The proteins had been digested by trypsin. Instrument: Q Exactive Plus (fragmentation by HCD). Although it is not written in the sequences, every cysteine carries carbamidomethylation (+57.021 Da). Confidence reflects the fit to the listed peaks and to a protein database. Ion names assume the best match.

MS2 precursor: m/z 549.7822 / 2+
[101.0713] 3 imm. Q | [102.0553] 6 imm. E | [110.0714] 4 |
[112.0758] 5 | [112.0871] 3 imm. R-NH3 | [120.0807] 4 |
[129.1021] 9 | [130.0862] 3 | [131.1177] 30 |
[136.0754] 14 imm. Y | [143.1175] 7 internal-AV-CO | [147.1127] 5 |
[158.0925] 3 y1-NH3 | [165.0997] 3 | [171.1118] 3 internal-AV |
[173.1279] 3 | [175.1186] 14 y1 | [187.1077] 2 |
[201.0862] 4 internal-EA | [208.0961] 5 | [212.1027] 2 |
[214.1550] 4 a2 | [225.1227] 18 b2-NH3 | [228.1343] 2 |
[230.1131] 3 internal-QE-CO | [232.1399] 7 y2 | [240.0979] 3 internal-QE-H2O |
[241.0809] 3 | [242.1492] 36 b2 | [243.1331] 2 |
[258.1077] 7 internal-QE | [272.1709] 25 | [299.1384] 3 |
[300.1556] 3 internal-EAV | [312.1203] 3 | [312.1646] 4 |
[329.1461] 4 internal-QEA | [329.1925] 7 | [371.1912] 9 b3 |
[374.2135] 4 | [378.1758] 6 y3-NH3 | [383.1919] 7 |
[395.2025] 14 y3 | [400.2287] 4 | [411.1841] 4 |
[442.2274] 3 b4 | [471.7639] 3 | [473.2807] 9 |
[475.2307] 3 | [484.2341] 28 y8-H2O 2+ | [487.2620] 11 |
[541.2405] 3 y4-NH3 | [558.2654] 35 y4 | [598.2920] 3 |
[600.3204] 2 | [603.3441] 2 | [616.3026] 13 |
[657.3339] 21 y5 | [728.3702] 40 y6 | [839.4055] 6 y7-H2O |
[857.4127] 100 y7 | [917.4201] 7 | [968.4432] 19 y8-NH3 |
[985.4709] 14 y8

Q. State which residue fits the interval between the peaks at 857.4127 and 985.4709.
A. The spacing of 128.0582 matches glutamine (Q), whose residue mass is 128.0586.

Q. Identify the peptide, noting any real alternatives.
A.
1. IQEAVYYGR | 99%
Probable second peptide in the scan: KSVSEEAEGIESAPGR, 3+, precursor 549.27. Ions: y3 at 329.19 | y4 at 400.23 | y5 at 487.26 | y6 at 616.30 | b9 at 917.42